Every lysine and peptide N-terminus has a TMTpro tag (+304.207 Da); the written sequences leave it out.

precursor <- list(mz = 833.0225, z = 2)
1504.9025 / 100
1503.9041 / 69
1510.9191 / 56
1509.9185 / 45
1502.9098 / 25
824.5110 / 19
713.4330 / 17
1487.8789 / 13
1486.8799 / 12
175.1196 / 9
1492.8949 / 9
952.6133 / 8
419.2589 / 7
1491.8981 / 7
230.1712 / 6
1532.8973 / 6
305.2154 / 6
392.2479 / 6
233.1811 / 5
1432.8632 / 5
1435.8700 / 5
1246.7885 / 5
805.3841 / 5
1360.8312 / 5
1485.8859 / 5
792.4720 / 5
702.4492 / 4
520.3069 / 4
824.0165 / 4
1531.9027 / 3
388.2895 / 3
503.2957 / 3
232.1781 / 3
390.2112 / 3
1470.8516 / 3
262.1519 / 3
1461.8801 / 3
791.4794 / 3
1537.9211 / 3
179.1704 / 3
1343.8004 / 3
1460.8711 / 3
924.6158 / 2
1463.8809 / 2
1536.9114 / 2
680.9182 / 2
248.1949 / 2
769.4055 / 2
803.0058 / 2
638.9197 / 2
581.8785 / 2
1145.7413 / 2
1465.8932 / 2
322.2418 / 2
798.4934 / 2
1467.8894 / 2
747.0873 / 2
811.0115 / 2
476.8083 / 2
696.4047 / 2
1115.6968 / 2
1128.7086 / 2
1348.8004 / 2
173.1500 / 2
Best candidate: NTKPLLQSR (confident)
Mods: only the fixed ones
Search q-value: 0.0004
Interpreted peaks: 175.12 = y1 | 262.15 = y2 | 305.22 = tag ion | 390.21 = y3 | 419.26 = b1 | 503.30 = y4 | 520.31 = b2 | 581.88 = b5++ | 696.40 = y6-NH3 | 702.45 = b7++ | 713.43 = y6 | 824.02 = p-H2O++ | 824.51 = p-NH3++ | 924.62 = a3 | 952.61 = b3 | 1128.71 = y7-NH3 | 1145.74 = y7 | 1246.79 = y8

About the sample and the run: The sample was taken from Mus musculus. The sample: run type: fraction series; material: cerebellum; fraction: 20. Enzyme: trypsin. MS2 spectra: HCD, acquired on Orbitrap Exploris 480.